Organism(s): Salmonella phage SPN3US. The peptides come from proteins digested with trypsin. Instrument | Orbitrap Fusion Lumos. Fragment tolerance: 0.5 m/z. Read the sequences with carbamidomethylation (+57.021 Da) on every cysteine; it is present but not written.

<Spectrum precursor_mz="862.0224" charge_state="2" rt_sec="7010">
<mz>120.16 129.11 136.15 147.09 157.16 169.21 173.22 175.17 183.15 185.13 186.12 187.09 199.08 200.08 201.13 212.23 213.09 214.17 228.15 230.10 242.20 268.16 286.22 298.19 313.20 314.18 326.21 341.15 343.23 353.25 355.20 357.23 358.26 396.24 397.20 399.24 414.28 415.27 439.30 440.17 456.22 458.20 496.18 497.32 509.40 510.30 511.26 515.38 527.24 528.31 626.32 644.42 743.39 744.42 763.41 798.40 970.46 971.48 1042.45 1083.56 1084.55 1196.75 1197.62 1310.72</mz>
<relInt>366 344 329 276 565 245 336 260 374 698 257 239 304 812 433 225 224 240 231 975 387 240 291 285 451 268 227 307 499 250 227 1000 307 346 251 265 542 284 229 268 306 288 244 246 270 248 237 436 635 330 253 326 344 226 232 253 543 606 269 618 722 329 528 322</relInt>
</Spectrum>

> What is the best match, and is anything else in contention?
AITQLILNLVEGTPIK, 0.99

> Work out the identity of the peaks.
147.09: y1 | 357.23: y3 | 458.20: y4 | 515.38: y5 | 644.42: y6 | 743.39: y7 | 970.46: y9 | 1083.56: y10 | 1196.75: y11 | 185.13: b2 | 286.22: b3 | 414.28: b4 | 527.24: b5 | 129.11: y1-H2O | 242.20: y2-H2O | 440.17: y4-H2O | 497.32: y5-H2O | 626.32: y6-H2O | 268.16: b3-H2O | 396.24: b4-H2O | 509.40: b5-H2O | 157.16: a2 | 358.26: y3 M+1

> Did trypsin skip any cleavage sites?
No missed cleavages.

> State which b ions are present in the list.
b2, b3, b4 and b5.